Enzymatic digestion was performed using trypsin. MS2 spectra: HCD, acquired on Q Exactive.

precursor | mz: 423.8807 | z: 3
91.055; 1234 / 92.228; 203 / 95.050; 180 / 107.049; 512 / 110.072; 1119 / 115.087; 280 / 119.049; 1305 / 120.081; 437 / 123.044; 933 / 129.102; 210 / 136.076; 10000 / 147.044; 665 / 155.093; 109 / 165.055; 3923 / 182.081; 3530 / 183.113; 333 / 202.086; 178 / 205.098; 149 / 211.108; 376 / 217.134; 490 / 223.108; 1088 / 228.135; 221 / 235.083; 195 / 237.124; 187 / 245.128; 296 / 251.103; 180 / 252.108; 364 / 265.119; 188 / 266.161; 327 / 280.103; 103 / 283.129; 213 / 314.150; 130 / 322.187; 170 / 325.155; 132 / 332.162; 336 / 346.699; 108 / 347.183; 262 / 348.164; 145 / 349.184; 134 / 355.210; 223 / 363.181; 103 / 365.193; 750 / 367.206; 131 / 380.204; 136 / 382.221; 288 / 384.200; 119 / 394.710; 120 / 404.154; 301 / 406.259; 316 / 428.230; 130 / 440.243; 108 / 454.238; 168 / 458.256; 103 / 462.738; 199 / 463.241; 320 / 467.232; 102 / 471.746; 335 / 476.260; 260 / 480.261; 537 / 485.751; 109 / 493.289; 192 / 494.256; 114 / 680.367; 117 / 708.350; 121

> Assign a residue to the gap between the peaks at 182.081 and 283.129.
The residue mass of threonine (T) is 101.048, which matches the gap of 101.048.

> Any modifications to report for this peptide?
None.

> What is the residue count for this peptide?
10 residues long.

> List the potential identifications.
LNHKPFSYTY
Chance of being right: 0.98
Other possibilities: none in contention

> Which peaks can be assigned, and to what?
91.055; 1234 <?> / 92.228; 203 <?> / 95.050; 180 <?> / 107.049; 512 <?> / 110.072; 1119 <H immonium> / 115.087; 280 <?> / 119.049; 1305 <?> / 120.081; 437 <F immonium> / 123.044; 933 <?> / 129.102; 210 <?> / 136.076; 10000 <Y immonium> / 147.044; 665 <?> / 155.093; 109 <?> / 165.055; 3923 <?> / 182.081; 3530 <y1> / 183.113; 333 <?> / 202.086; 178 <?> / 205.098; 149 <?> / 211.108; 376 <b2-NH3> / 217.134; 490 <internal-PF-CO> / 223.108; 1088 <internal-SY-CO> / 228.135; 221 <b2> / 235.083; 195 <?> / 237.124; 187 <?> / 245.128; 296 <internal-PF> / 251.103; 180 <internal-SY> / 252.108; 364 <internal-NH> / 265.119; 188 <y2-H2O> / 266.161; 327 <internal-HK> / 280.103; 103 <?> / 283.129; 213 <y2> / 314.150; 130 <internal-PFS-H2O> / 322.187; 170 <?> / 325.155; 132 <?> / 332.162; 336 <internal-PFS> / 346.699; 108 <?> / 347.183; 262 <b3-H2O> / 348.164; 145 <b3-NH3> / 349.184; 134 <?> / 355.210; 223 <?> / 363.181; 103 <?> / 365.193; 750 <b3> / 367.206; 131 <?> / 380.204; 136 <internal-NHK> / 382.221; 288 <?> / 384.200; 119 <?> / 394.710; 120 <?> / 404.154; 301 <?> / 406.259; 316 <?> / 428.230; 130 <?> / 440.243; 108 <?> / 454.238; 168 <?> / 458.256; 103 <?> / 462.738; 199 <?> / 463.241; 320 <?> / 467.232; 102 <?> / 471.746; 335 <?> / 476.260; 260 <b4-NH3> / 480.261; 537 <?> / 485.751; 109 <?> / 493.289; 192 <b4> / 494.256; 114 <b8 2+> / 680.367; 117 <?> / 708.350; 121 <?>

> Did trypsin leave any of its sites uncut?
Missed cleavages: none.

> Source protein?
Larval serum protein 1 alpha chain (Lsp1alpha, P11995), residues 592 to 601.

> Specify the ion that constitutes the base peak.
m/z 136.076: Y immonium, the immonium ion of tyrosine.

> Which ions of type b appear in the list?
b2, b3, b4 and b8.